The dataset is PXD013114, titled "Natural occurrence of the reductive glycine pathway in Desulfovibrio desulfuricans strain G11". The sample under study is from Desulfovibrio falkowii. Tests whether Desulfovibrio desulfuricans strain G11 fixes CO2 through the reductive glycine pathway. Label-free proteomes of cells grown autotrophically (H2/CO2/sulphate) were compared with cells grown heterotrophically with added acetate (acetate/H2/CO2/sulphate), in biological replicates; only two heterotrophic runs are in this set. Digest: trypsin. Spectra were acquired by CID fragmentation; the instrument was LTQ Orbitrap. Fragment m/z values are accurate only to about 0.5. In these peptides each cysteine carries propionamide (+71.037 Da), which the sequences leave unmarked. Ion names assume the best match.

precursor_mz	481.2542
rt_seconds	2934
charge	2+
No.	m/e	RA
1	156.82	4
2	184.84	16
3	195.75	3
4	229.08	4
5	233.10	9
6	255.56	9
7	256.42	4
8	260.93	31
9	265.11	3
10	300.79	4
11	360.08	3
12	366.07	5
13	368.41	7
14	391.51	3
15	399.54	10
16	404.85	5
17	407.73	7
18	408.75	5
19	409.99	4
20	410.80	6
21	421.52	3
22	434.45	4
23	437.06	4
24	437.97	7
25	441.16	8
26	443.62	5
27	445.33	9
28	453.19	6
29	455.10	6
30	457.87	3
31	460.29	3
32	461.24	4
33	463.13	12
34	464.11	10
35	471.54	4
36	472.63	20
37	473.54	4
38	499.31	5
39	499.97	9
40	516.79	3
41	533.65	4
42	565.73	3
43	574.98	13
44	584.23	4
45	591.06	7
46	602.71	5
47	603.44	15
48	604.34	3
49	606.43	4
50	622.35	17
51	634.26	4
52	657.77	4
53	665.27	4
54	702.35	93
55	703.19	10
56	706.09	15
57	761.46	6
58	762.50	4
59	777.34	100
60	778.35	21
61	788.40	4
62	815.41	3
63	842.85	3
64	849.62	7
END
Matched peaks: b2 (184.84), y5 (574.98), y6 (706.09), y7 (777.34), y7+i (778.35)
Likeliest peptide: ALAMDAIEK
Certainty: high, 99%
Mods: none; Calculated mass: 960.4950 Da; Intensity explained: 26%; Bonds covered: 3 of 8; Organism: Desulfovibrio falkowii; Neutral mass: 960.494 Da; Order not fixed by the main ion series: A1-L2, D5-K9